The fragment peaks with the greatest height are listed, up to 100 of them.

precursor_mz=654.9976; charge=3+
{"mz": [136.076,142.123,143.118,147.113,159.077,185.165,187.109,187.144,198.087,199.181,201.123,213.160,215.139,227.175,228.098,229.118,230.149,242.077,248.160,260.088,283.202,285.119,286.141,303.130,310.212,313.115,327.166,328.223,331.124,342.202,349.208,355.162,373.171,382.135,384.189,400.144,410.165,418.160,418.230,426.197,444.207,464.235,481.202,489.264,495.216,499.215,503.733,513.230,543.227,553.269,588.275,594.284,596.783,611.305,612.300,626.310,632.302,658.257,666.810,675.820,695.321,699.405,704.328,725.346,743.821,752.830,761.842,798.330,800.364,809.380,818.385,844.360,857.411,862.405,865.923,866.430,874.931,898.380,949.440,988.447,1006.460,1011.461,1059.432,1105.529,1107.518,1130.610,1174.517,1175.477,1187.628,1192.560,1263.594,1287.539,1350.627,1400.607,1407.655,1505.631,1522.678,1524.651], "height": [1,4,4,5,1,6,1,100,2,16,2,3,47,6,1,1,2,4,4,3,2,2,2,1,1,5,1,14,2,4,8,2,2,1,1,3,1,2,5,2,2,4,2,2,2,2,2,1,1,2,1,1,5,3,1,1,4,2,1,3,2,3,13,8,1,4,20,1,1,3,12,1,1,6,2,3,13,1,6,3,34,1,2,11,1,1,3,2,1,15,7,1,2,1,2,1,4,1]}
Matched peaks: a2 187.144 | b2 215.139 | y9 1006.460 | y15(2+) 761.842 | IL-CO internal 199.181 | y11 1192.560 | b3 328.223 | y14(2+) 704.328 | y17(2+) 874.931 | y16(2+) 818.385 | y10 1105.529 | y3 349.208 | y6 725.346 | y12 1263.594 | y7 862.405 | IL internal 227.175 | y8 949.440 | y1 147.113 | y11(2+) 596.783 | y2 248.160 | y12(2+) 632.302 | y15 1522.678 | y15-H2O(2+) 752.830 | LLD internal 342.202 | y4 464.235 | DGS-H2O internal 242.077 | y5 611.305 | DGS internal 260.088 | y9-H2O 988.447 | y16-H2O(2+) 809.380 | y17-H2O(2+)+i 866.430 | y13(2+) 675.820 | DGSA internal 331.124 | y14 1407.655 | y14-H2O(2+) 695.321 | y13 1350.627 | y10(2+) 553.269 | y2-H2O 230.149 | y9(2+) 503.733 | y17-H2O(2+) 865.923 | LDG internal 286.141 | LD-CO internal 201.123 | y9-NH3(2+) 495.216 | LDGS internal 373.171 | b3-H2O 310.212 | LD internal 229.118 | GSAS internal 303.130 | SV internal 187.109 | SA internal 159.077 | y11-NH3(2+) 588.275 | y13-H2O(2+) 666.810
Assignment: TILLDGSASVGSHNFDTTK
Assignment confidence: 0.99
Alternatives: n/a
Chemical formula: C84H135N23O31; Monoisotopic mass: 1961.9694 Da; Mass error: +0.8 ppm; Cleavages seen: 17 of 18; Protein match: Collagen alpha-1(VI) chain (COL6A1, P12109); Specificity: one end was not made by the enzyme

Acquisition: Sample: Homo sapiens. Punch biopsies homogenised in liquid nitrogen, SDC lysis with TCEP/chloroacetamide, trypsin digestion, SDB-RPS StageTip cleanup; nano-LC on C18 column (55 min gradient), Q Exactive Plus DDA with HCD, label-free MaxQuant quantification. Sample details: material: healthy skin; clinical group: healthy volunteer. Digestion: trypsin. Fragmented by HCD.